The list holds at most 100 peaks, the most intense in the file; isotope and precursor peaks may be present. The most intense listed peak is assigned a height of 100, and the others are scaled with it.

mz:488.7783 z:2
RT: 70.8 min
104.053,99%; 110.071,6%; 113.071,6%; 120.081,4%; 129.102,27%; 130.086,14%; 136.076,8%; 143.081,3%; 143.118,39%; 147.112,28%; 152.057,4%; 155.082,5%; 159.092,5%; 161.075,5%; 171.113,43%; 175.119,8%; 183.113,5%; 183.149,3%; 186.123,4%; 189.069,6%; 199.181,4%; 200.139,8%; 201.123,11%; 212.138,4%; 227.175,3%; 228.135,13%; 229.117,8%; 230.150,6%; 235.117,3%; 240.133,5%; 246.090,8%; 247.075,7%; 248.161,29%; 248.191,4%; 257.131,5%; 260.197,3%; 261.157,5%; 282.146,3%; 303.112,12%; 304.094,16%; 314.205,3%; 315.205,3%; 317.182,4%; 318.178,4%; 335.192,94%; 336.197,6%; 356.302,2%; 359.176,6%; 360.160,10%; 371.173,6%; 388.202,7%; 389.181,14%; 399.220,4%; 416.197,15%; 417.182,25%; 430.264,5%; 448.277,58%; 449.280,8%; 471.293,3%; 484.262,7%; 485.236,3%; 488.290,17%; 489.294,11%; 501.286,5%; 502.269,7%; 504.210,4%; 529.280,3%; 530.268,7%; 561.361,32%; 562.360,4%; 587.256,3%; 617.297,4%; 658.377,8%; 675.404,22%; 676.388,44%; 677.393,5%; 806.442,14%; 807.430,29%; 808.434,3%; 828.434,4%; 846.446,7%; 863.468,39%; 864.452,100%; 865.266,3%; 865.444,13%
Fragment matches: 104.053 [imm(M)]; 129.102 [y1-H2O]; 130.086 [y1-NH3]; 143.118 [a2]; 147.112 [y1]; 161.075 [internal GM-CO]; 171.113 [b2]; 183.113 [internal IS-H2O]; 189.069 [internal GM]; 199.181 [internal II-CO]; 200.139 [internal NI-CO]; 201.123 [internal IS]; 227.175 [internal II]; 228.135 [internal NI]; 230.150 [y2-H2O]; 246.090 [internal MN]; 248.161 [y2]; 303.112 [internal GMN]; 314.205 [internal IIS]; 317.182 [y3-H2O]; 335.192 [y3]; 336.197 [y3 M+1]; 359.176 [internal MNI]; 388.202 [a4]; 416.197 [b4]; 430.264 [y4-H2O]; 448.277 [y4]; 449.280 [y4 M+1]; 501.286 [a5]; 529.280 [b5]; 561.361 [y5]; 562.360 [y5 M+1]; 658.377 [y6-NH3]; 675.404 [y6]; 806.442 [y7]; 846.446 [y8-NH3]; 863.468 [y8]
Sequences that fit:
#1 LGMNIISTK | 99%
Formula: C42H77N11O13S | Calculated monoisotopic mass: 975.5423 Da | Backbone bonds with an ion: 8 of 8 | From protein: Glutamate and aspartate transporter subunit periplasmic-binding component of ABC superfamily (gltI, Q1LRE1) | Position in protein: 174-182 | Organism: Cupriavidus metallidurans

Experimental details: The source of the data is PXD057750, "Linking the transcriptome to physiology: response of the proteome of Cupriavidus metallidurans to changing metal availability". The sample is from Cupriavidus metallidurans CH34. Sample conditions: medium: Tris-buffered mineral salt medium with sodium gluconate. Digestion protease: trypsin. Measured on Orbitrap Exploris 480 (HCD).